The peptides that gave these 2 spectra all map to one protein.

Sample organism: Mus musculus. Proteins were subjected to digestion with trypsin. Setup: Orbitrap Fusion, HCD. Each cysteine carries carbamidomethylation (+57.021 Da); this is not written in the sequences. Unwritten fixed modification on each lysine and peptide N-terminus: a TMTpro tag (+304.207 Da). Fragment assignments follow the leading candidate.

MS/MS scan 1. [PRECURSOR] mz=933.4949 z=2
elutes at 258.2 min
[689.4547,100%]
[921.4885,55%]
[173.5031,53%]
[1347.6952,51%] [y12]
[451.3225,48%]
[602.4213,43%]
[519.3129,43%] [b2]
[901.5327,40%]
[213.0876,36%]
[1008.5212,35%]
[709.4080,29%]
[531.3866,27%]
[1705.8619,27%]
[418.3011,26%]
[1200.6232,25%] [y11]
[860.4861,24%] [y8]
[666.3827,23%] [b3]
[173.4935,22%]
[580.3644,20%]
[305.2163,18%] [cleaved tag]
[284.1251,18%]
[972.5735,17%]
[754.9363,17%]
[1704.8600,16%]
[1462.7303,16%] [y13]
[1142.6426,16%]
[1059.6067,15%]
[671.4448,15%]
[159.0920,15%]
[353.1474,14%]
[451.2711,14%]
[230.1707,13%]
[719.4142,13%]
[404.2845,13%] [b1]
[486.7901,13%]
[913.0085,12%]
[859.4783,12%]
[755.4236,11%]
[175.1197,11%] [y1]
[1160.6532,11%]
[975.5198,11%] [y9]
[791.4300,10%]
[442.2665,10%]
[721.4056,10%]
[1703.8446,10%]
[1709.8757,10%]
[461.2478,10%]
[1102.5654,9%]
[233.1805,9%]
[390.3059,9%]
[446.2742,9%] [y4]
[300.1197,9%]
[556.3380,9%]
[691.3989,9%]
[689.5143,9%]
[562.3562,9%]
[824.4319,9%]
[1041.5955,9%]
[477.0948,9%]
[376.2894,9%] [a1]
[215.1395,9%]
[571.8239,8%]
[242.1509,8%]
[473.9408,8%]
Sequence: VDFPQDQ[+0.9840]LATLTGR - high

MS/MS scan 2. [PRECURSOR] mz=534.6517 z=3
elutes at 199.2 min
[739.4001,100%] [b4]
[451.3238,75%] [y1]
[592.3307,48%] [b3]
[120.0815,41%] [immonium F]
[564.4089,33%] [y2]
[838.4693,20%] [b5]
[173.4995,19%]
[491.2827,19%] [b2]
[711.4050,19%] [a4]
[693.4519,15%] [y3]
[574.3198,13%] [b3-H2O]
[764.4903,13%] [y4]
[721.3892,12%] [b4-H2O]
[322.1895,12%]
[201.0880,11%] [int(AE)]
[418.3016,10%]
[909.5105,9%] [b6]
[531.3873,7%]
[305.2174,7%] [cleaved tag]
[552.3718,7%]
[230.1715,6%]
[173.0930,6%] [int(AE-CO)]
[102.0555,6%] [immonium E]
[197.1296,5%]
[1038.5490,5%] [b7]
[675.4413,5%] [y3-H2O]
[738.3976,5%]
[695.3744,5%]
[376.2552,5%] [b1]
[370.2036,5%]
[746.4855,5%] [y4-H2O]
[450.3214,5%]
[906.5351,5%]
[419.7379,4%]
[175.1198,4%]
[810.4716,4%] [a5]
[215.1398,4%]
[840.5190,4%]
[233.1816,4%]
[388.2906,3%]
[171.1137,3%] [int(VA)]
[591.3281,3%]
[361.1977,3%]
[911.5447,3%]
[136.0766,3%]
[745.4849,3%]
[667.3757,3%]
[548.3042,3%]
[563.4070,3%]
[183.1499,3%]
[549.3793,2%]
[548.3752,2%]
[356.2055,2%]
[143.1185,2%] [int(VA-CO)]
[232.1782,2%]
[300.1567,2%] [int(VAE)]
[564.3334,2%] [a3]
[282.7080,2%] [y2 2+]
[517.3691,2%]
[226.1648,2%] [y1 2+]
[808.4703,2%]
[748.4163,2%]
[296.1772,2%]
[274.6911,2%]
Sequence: AN[+0.9840]TFVAELK - very high

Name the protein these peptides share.
Malate dehydrogenase, mitochondrial (Mdh2, P08249).

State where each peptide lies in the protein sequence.
ANTFVAELK (177-185), VDFPQDQLATLTGR (216-229).

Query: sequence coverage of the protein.
Sequence coverage: 23/338 residues, 7%.